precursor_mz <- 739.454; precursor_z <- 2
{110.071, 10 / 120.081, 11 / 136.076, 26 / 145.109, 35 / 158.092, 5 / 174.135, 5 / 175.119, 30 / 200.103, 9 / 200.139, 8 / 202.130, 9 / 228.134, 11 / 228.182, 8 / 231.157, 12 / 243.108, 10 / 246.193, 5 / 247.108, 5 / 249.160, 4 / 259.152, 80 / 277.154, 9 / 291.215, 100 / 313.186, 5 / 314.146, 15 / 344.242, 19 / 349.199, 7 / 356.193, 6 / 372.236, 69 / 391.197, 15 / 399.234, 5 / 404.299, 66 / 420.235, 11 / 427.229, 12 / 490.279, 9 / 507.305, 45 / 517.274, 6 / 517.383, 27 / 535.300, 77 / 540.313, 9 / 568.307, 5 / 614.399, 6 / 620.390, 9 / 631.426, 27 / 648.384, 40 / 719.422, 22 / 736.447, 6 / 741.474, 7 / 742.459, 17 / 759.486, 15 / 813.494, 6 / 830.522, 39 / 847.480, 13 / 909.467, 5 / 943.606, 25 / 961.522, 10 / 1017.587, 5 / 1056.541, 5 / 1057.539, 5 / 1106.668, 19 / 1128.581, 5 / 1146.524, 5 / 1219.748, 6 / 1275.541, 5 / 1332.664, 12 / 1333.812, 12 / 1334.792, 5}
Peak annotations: 291.22 [y1 +K[iTRAQ4plex]] | 404.30 [y2 +L] | 517.38 [y3 +L] | 631.43 [y4 +N] | 759.49 [y5 +Q] | 830.52 [y6 +A] | 943.61 [y7 +L] | 1106.67 [y8 +Y] | 1219.75 [y9 +L] | 259.15 [b1 +[iTRAQ4plex]-N] | 372.24 [b2 +L] | 535.30 [b3 +Y] | 648.38 [b4 +L] | 719.42 [b5 +A] | 847.48 [b6 +Q] | 961.52 [b7 +N] | 614.40 [y4-NH3] | 742.46 [y5-NH3] | 813.49 [y6-NH3] | 231.16 [a1] | 344.24 [a2] | 507.31 [a3] | 620.39 [a4] | 200.10 [int(AQ)] | 200.14 [int(NL-CO)] | 228.13 [int(NL)] | 243.11 [int(QN)] | 249.16 [int(LY-CO)] | 277.15 [int(LY)] | 313.19 [int(LAQ)] | 314.15 [int(AQN)] | 356.19 [int(QNL)] | 427.23 [int(LAQN)] | 136.08 [imm(Y)] | 145.11 [intact tag]
Sequence: [iTRAQ4plex]-NLYLAQNLLK[iTRAQ4plex] - 0.99
Theoretical neutral mass: 1476.8908 Da; Matched intensity: 80%; Bonds covered: 9 of 9; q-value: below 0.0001; Protein match: Leucine-rich repeat-containing protein 23 (Lrrc23, O35125); Position in protein: 201-210; Protein's organism: Mus musculus

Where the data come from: Species sampled: Mus musculus. Recorded for this sample: material: sperm; itraq mix: Cmtm4 knockout and wild type. Protease: trypsin. Acquisition instrument: Q Exactive.